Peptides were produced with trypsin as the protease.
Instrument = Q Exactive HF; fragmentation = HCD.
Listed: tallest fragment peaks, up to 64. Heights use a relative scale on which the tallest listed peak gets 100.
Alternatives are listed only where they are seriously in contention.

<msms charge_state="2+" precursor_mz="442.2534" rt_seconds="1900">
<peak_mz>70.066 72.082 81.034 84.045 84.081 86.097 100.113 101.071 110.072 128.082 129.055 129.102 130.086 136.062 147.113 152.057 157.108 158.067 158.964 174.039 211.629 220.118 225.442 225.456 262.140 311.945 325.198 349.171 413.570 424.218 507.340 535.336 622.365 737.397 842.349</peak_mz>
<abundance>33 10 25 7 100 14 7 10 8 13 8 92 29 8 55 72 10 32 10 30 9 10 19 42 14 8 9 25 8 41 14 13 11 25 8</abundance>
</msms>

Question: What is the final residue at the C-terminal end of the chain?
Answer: Lysine, symbol K.

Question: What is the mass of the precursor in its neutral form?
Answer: A neutral mass of 882.492 Da follows from (m/z − 1.00728) × 2.

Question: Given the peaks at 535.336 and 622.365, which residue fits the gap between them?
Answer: Observed difference: 87.029. Matching residue: serine (S). Residue mass: 87.032.

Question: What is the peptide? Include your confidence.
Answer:
* RPAPISDK (prob. 99%)

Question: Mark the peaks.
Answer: 84.081 -> imm(K-NH3); 129.102 -> y1-H2O; 147.113 -> y1; 70.066 -> imm(P); 130.086 -> y1-NH3; 737.397 -> b7; 349.171 -> y3; 262.140 -> y2; 86.097 -> imm(L/I); 507.340 -> a5; 535.336 -> b5; 622.365 -> b6; 325.198 -> b3; 211.629 -> b4++